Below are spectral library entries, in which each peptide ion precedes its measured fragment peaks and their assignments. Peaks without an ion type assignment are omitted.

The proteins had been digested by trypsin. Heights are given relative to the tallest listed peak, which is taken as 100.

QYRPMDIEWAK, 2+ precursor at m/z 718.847
147.12 = 27 <y1>
201.12 = 24 <y2-NH3>
218.15 = 34 <y2>
264.14 = 13 <a2>
344.13 = 30 <internal PMD>
387.17 = 17 <b6-H2O++>
404.24 = 21 <y3>
431.22 = 20 <b3-NH3>
448.24 = 37 <b3>
533.28 = 14 <y4>
648.33 = 12 <a5>
676.32 = 16 <b5>
773.31 = 14 <b6-H2O>
774.32 = 34 <b6-NH3>
791.35 = 100 <b6>
886.43 = 14 <b7-H2O>
904.42 = 18 <b7>
1005.47 = 41 <a8>
1015.46 = 17 <b8-H2O>
1033.46 = 59 <b8>
1191.57 = 20 <a9>
1219.55 = 15 <b9>
1290.58 = 17 <b10>
Probability correct: 99%

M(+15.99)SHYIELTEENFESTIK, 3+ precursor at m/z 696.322
110.07 = 28 <imm. H>
147.12 = 22 <y1>
207.09 = 23 <a2>
260.21 = 34 <y2>
308.14 = 60 <b3-CH4SO>
354.13 = 47 <b3-H2O>
361.25 = 24 <y3>
372.14 = 57 <b3>
448.28 = 66 <y4>
517.19 = 25 <b4-H2O>
535.19 = 100 <b4>
543.26 = 21 <internal HYIE>
559.30 = 24 <y5-H2O>
577.31 = 37 <y5>
630.28 = 22 <b5-H2O>
648.29 = 49 <b5>
724.41 = 24 <y6>
759.31 = 22 <b6-H2O>
777.32 = 82 <b6>
838.44 = 37 <y7>
890.41 = 20 <b7>
949.45 = 29 <y8-H2O>
967.47 = 26 <y8>
1078.52 = 23 <y9-H2O>
Probability correct: 99%

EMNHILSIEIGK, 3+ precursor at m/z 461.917
130.09 = 6 <y1-NH3>
147.12 = 15 <y1>
187.11 = 9 <y2-NH3>
204.14 = 62 <y2>
317.22 = 38 <y3>
330.17 = 15 <internal SIE>
337.21 = 6 <y9+++>
365.19 = 9 <internal NHI>
428.25 = 24 <y4-H2O>
446.26 = 23 <y4>
484.20 = 11 <a4>
494.18 = 100 <b4-H2O>
512.18 = 8 <b4>
559.33 = 7 <y5>
607.26 = 57 <b5-H2O>
625.27 = 6 <b5>
646.38 = 14 <y6>
720.36 = 6 <b6-H2O>
759.45 = 6 <y7>
807.37 = 6 <b7-H2O>
Probability correct: 99%

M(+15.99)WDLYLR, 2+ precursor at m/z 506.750
158.10 = 45 <y1-NH3>
175.12 = 33 <y1>
271.18 = 26 <y2-NH3>
288.20 = 27 <y2>
306.13 = 33 <a2>
392.17 = 29 <internal DLY>
434.24 = 29 <y3-NH3>
449.15 = 18 <b3>
451.26 = 32 <y3>
474.75 = 15 <p-CH4SO++>
547.31 = 11 <y4-NH3>
564.34 = 100 <y4>
662.33 = 12 <y5-NH3>
679.37 = 63 <y5>
847.44 = 11 <y6-H2O>
848.42 = 19 <y6-NH3>
865.44 = 33 <y6>
Probability correct: 99%